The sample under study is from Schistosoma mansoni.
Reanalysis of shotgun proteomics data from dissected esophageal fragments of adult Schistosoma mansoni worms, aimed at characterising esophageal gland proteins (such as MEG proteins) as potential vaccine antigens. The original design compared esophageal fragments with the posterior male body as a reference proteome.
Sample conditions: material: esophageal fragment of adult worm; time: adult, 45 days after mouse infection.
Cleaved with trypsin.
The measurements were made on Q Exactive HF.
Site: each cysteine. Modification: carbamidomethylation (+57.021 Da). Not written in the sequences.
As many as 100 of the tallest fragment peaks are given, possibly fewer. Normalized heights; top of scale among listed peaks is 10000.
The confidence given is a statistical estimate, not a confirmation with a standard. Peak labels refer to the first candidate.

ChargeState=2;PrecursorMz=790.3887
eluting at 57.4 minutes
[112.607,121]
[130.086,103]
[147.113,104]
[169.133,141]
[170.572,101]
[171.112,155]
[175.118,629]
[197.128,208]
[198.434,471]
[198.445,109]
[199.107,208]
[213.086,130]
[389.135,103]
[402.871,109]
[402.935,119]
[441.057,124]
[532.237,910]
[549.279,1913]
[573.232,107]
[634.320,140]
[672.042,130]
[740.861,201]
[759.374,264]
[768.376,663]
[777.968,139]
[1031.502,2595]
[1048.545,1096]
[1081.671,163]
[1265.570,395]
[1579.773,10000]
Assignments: 175.12 (y1 +R), 549.28 (y4 +LTC), 1048.55 (y9), 740.86 (y13 2+), 197.13 (b2 +VP), 532.24 (b5 +TPD[Cation:Na]), 1031.50 (b10), 1265.57 (y11-NH3), 169.13 (a2), 1579.77 (precursor)
Top hit: VPTPDVSVVDLTCR and a sodium ion in place of a proton (+21.982 Da), position not fixed by the fragments
P(correct): 0.40